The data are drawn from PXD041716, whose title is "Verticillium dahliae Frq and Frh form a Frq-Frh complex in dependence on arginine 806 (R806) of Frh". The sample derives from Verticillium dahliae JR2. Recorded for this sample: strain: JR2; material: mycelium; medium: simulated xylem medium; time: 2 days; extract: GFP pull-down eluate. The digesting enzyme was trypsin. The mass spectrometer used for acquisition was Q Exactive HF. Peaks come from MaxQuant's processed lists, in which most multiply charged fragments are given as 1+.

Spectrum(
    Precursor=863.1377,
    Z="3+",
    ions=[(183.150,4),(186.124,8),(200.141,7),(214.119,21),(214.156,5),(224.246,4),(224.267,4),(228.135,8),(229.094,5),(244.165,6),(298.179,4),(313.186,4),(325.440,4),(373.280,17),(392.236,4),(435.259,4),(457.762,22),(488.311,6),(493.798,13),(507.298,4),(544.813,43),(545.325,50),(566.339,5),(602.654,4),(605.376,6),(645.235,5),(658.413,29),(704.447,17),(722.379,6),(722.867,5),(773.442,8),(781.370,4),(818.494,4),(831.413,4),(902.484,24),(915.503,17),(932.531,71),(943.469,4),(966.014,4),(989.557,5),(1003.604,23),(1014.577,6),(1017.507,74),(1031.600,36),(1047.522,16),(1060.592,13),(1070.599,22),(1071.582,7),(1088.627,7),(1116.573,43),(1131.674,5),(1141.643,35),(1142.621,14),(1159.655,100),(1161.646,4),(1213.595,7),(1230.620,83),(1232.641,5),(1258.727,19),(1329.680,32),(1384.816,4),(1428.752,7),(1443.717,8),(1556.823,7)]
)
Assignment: QIIHLVNNVGAVVNVDEDIGDLLK
Confidence in the match: 0.99
Modifications: none
Elemental formula: C114H191N31O37
Precursor mass error: -4.0 ppm
Share of listed intensity explained: 85%
Bonds covered: 17 of 23
Measured neutral mass: 2586.391 Da
Residues whose order the peaks leave open: Q1-L5, L22-K24
Labelled peaks: 373.280 is y3 | 488.311 is y4 | 545.325 is y5 | 658.413 is y6 | 773.442 is y7 | 902.484 is y8 | 1017.507 is y9 | 1116.573 is y10 | 1230.620 is y11 | 1329.680 is y12 | 1428.752 is y13 | 1556.823 is y15 | 605.376 is b5 | 704.447 is b6 | 818.494 is b7 | 932.531 is b8 | 1031.600 is b9 | 1088.627 is b10 | 544.813 is b10^2 | 1159.655 is b11 | 1258.727 is b12 | 1213.595 is y11-NH3 | 915.503 is b8-NH3 | 457.762 is b8-H2O^2 | 1014.577 is b9-NH3 | 507.298 is b9-H2O^2 | 1070.599 is b10-H2O | 1071.582 is b10-NH3 | 1141.643 is b11-H2O | 1142.621 is b11-NH3 | 214.156 is a2 | 1003.604 is a9 | 186.124 is VN-CO internal | 214.119 is VN internal | 228.135 is VGA internal | 229.094 is NN internal | 313.186 is VVN internal